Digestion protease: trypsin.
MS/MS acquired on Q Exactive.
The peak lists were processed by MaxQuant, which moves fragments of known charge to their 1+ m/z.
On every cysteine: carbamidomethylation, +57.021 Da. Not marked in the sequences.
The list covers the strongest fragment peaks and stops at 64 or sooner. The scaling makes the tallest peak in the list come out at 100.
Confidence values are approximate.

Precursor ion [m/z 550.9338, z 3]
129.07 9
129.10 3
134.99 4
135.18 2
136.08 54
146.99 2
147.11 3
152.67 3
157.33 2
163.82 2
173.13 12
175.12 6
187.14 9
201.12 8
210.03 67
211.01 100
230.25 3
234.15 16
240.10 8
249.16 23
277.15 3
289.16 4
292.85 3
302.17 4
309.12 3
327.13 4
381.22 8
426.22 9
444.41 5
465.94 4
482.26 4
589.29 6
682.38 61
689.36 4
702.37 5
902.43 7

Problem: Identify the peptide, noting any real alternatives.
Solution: YIEQSQAEIYHNR (confidence 0.99)

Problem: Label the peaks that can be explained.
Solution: Imm-Y = 136.08; a2 = 249.16; y3 = 426.22; y7 = 902.43; y4 = 589.29; y1 = 175.12; y5 = 702.37; y2 = 289.16; b2 = 277.15

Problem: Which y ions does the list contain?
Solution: y1, y2, y3, y4, y5 and y7.

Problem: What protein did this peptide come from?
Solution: Complex I assembly factor TIMMDC1, mitochondrial (Timmdc1, Q8BUY5), residues 104 to 116.

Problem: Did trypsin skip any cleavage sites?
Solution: No.